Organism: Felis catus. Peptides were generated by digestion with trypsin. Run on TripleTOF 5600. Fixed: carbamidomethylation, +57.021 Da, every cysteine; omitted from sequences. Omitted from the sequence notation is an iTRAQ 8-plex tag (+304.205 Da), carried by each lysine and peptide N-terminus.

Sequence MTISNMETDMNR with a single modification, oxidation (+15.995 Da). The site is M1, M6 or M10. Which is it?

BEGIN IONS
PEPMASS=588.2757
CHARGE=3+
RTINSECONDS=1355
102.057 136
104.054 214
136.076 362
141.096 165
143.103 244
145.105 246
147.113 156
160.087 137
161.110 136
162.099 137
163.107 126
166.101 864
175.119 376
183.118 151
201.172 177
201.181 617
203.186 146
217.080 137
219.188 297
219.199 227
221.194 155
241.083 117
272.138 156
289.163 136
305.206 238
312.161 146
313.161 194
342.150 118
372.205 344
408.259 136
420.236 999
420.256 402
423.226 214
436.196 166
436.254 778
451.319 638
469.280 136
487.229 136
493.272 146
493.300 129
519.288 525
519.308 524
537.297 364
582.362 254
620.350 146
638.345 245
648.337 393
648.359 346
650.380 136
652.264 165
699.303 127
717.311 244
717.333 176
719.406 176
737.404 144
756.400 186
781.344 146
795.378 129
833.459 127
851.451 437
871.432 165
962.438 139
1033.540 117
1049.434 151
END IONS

Answer: M10 (MTISNMETDM[+15.9949]NR). Fits M10, not M6: y3 at 436.196 and y5 at 652.264. Agreement with b1 at 436.254, b2 at 537.297 and b5 at 851.451 is found for M10 but not for M1.

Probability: 98%
Explained peaks: 104.05 -> Imm-M, 175.12 -> y1, 272.14 -> y2-NH3, 289.16 -> y2, 408.26 -> a1, 436.20 -> y3, 436.25 -> b1, 519.29 -> b2-H2O, 537.30 -> b2, 650.38 -> b3, 652.26 -> y5, 717.31 -> y6-CH4SO, 719.41 -> b4-H2O, 737.40 -> b4, 833.46 -> b5-H2O, 851.45 -> b5